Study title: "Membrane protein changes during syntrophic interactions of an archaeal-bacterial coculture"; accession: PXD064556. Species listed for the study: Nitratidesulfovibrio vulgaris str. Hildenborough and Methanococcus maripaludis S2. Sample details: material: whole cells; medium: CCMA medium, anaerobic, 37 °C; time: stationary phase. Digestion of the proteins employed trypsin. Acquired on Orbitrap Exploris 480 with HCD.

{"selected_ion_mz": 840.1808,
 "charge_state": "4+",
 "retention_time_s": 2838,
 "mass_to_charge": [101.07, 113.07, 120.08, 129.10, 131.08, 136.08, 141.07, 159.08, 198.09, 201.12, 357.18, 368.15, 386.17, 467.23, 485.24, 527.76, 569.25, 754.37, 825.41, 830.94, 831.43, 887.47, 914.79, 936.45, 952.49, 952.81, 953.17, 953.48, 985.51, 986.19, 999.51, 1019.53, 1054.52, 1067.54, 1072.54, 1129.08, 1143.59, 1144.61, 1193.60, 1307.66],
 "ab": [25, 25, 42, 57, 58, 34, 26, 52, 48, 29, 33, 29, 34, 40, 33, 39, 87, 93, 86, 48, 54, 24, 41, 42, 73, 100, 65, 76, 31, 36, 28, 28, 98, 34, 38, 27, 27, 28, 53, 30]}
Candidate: GTGSTVLENIELFEKNELSEITQAGKPHQGM (85%) / anything else (15%)
Modifications: none; Molecular formula: C144H233N39O51S; Calculated mass: 3356.6558 Da; Mass error: +11.4 ppm; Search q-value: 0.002; Source protein: Dinitrogenase iron-molybdenum cofactor biosynthesis domain-containing protein (MMP0451, Q6M022); Position in protein: 89-119; Protein's organism: Methanococcus maripaludis; Observed mass: 3356.694 Da; Stretches of unproven order: G1-T2, G3-T5, E8-I10, F13-I21, G25-K26, P27-M31
Explained peaks: 569.25: y(5); 754.37: y(7); 825.41: y(8); 953.48: y(9); 1054.52: y(10); 527.76: y(10)(2+); 1072.54: y(19)(2+); 1129.08: y(20)(2+); 1193.60: y(21)(2+); 914.79: y(24)(3+); 952.49: y(25)(3+); 985.51: y(26)(3+); 159.08: b(2); 936.45: y(9)-NH3; 141.07: b(2)-H2O; 198.09: b(3)-H2O; 386.17: b(5)-H2O; 485.24: b(6)-H2O; 1143.59: b(21)-H2O(2+); 131.08: a(2); 201.12: int. TV; 357.18: int. LEN; 101.07: imm(Q); 120.08: imm(F)